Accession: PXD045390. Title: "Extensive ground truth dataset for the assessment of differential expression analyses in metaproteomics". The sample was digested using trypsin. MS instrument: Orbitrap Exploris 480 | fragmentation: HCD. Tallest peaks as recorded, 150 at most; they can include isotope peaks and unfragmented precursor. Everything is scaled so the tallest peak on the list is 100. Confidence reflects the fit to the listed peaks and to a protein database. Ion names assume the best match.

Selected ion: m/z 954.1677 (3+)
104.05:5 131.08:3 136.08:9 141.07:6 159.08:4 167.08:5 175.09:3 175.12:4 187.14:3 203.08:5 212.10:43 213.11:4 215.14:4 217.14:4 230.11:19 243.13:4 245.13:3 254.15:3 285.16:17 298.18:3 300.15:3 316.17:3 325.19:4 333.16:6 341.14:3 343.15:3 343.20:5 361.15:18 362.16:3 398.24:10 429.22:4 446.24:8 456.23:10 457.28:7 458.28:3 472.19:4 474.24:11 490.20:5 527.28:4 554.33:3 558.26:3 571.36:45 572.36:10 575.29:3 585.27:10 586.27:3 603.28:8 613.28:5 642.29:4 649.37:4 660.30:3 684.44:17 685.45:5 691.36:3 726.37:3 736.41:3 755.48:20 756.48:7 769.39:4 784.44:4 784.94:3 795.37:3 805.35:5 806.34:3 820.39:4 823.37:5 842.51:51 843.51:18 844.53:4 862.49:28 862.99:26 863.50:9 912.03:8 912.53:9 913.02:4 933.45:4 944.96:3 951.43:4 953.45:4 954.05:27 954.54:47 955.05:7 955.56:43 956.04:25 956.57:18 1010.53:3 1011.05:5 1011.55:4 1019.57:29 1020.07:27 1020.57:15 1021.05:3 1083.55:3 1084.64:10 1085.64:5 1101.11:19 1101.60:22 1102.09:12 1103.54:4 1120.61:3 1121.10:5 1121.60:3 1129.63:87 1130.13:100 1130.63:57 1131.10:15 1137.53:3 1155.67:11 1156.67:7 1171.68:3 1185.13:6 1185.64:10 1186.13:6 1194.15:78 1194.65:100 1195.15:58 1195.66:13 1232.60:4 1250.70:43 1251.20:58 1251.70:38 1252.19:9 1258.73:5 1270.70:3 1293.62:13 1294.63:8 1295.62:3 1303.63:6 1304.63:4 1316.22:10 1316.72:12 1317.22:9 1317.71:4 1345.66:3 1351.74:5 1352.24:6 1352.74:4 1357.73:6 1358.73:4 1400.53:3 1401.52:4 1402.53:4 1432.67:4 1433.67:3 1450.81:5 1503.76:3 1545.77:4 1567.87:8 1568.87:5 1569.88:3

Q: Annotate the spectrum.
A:
y22++ isotope: 1194.65
y21++ isotope: 1130.13
y21++: 1129.63
y22++: 1194.15
y23++ isotope: 1251.20
y22++ 2nd isotope: 1195.15
y21++ 2nd isotope: 1130.63
y8: 842.51
y5: 571.36
b3-H2O: 212.10
y23++: 1250.70
y23++ 2nd isotope: 1251.70
y19++: 1019.57
y16++: 862.49
y19++ isotope: 1020.07
y16++ isotope: 862.99
y20++ isotope: 1101.60
y7: 755.48
y20++: 1101.11
b3: 230.11
b4: 361.15
y8 isotope: 843.51
y6: 684.44
y19++ 2nd isotope: 1020.57
y22++ 3rd isotope: 1195.66
b12: 1293.62
y20++ 2nd isotope: 1102.09
y24++ isotope: 1316.72
b5: 474.24
y11: 1155.67
y10: 1084.64
y5 isotope: 572.36
b6-H2O: 585.27
y24++: 1316.22
b5-H2O: 456.23
y22-H2O++ isotope: 1185.64
y24++ 2nd isotope: 1317.22
immonium Y: 136.08
y17++ isotope: 912.53
y16++ 2nd isotope: 863.50
y23++ 3rd isotope: 1252.19
b6: 603.28
y15: 1567.87
y17++: 912.03
b12 isotope: 1294.63
a5: 446.24
y4-NH3: 457.28
y7 isotope: 756.48
y11 isotope: 1156.67
y22-H2O++: 1185.13
b2-H2O: 141.07
y25++ isotope: 1352.24
y13: 1357.73
b8-H2O: 805.35
y15 isotope: 1568.87
y6 isotope: 685.45
AM internal: 203.08
PLSDAE internal: 613.28
immonium M: 104.05
y10 isotope: 1085.64
y25++: 1351.74
y19-NH3++: 1011.05
b8: 823.37
y21-H2O++ isotope: 1121.10
y1: 175.12
y19-NH3++ isotope: 1011.55
b2: 159.08
LE-CO internal: 215.14
y15++: 784.44
ML-CO internal: 217.14
b9: 951.43
b7-H2O: 642.29
LE internal: 243.13
y25++ 2nd isotope: 1352.74
y24++ 3rd isotope: 1317.71
b3-H2O isotope: 213.11
y13 isotope: 1358.73
y17++ 2nd isotope: 913.02
b7: 660.30
b6-H2O isotope: 586.27
y12: 1270.70
y21-H2O++: 1120.61
b18-NH3++: 944.96
a8: 795.37
AM-CO internal: 175.09
a6: 575.29
y21-H2O++ 2nd isotope: 1121.60
PLS internal: 298.18
y15++ isotope: 784.94
a2: 131.08
ML internal: 245.13
b11: 1137.53
LEG internal: 300.15
b4-H2O: 343.15
y5-NH3: 554.33
y15 2nd isotope: 1569.88
b4 isotope: 362.16
b14: 1503.76
y4-NH3 isotope: 458.28

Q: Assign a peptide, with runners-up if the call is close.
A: GTAMLEGYQSVRPLSDAEISALPVLSR - near certain

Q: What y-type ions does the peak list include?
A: y1, y5, y6, y7, y8, y10, y11, y12, y13, y15, y16, y17, y19, y20, y21, y22, y23, y24 and y25.

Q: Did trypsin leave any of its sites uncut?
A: Zero.